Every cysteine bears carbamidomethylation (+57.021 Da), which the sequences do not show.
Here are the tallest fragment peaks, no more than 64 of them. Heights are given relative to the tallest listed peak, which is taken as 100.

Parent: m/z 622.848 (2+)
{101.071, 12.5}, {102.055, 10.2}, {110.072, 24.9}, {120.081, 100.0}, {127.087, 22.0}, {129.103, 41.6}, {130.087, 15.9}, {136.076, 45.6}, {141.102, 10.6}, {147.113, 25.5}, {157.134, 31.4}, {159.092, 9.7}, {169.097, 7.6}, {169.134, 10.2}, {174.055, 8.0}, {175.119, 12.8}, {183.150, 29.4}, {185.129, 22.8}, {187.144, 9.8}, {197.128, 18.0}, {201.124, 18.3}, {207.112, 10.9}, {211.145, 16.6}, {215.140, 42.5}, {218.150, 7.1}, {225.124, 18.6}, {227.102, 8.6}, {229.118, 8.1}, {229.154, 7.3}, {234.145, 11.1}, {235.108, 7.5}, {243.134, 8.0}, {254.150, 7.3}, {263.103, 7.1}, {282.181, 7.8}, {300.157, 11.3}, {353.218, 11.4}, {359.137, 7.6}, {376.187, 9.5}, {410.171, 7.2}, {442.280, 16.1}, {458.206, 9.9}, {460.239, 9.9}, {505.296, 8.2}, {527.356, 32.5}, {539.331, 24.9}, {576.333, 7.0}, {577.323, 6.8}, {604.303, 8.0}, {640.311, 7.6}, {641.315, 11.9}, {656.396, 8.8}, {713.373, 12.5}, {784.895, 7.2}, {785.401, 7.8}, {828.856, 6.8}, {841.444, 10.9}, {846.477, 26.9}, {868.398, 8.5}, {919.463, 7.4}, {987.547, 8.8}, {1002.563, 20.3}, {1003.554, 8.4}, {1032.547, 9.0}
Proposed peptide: ELGVW(+3.99)EPLAVK
How sure: highly likely, 90%
Chemical formula: C58H93N13O17
Explained intensity: 29%
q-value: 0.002
From protein: T-complex protein 1 subunit gamma (CCT3, A0A8V1ACX6)
Protein positions: 492-502
Protein's organism: Gallus gallus
Annotated peaks:
| m/z | ion |
|---|---|
| 215.140 | a2 |
| 129.103 | y1-H2O |
| 527.356 | y5 |
| 846.477 | y7 |
| 147.113 | y1 |
| 1002.563 | y9 |
| 225.124 | b2-H2O |
| 130.087 | y1-NH3 |
| 300.157 | b3 |
| 102.055 | a1 |
| 159.092 | imm(W) |
| 656.396 | y6 |
| 243.134 | b2 |
| 282.181 | PLA internal |
| 229.154 | y2-NH3 |

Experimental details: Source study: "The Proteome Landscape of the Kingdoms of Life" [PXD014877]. Experimental condition: organism: Gallus gallus; fraction: high-pH fraction 7. enzyme=trypsin. How were the spectra acquired? On Q Exactive, using HCD.